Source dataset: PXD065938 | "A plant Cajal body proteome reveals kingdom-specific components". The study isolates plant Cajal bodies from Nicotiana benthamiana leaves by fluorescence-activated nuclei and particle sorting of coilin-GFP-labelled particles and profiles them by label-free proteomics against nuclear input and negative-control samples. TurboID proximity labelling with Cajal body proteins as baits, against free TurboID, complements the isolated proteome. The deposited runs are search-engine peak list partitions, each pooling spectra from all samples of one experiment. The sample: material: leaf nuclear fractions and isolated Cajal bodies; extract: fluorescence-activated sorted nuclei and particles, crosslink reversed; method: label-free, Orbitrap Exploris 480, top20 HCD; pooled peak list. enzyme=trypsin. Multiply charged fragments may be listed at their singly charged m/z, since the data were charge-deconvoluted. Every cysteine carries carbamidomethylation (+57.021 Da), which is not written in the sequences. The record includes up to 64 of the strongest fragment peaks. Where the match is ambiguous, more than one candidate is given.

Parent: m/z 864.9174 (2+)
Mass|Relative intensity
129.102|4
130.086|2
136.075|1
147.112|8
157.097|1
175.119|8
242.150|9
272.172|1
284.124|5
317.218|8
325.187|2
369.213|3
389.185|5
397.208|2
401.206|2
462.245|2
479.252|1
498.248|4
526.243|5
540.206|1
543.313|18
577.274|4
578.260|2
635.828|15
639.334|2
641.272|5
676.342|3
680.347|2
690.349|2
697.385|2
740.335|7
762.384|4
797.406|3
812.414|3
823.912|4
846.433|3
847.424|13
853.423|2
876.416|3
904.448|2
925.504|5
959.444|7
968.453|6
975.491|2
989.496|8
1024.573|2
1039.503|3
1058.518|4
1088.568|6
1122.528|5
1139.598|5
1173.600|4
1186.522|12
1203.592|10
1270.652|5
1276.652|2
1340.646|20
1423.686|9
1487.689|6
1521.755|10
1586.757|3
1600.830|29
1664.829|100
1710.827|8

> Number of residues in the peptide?
It has 16 residues.

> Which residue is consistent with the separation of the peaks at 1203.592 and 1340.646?
The step is 137.054; histidine (H) has residue mass 137.059 and matches it.

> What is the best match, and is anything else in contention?
AAVM(ox)HDVLDAM(ox)PEGIK
Posterior probability: 0.99

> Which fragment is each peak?
y1 +K 147.11, y3 +GI 317.22, y5 +PE 543.31, y6 +M(ox) 690.35, y8 +DA 876.42, y9 +L 989.50, y10 +V 1088.57, y11 +D 1203.59, y12 +H 1340.65, y13 +M(ox) 1487.69, y14 +V 1586.76, b3 +AAV 242.15, b4 +M(ox) 389.19, b5 +H 526.24, b6 +D 641.27, b7 +V 740.34, b8 +L 853.42, b9 +D 968.45, b11 +AM(ox) 1186.52, y1-H2O 129.10, y1-NH3 130.09, y7-CH4SO 697.39, y8-CH4SO 812.41, y9-CH4SO 925.50, y10-CH4SO 1024.57, y11-CH4SO 1139.60, y12-CH4SO 1276.65, y13-CH4SO 1423.69, b4-CH4SO 325.19, b5-CH4SO 462.25, b6-CH4SO 577.27, b7-CH4SO 676.34, b9-CH4SO 904.45, b10-CH4SO 975.49, b11-CH4SO 1122.53, a5 498.25, internal-PEG 284.12, internal-PEGI 397.21

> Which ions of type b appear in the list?
b3, b4, b5, b6, b7, b8, b9 and b11.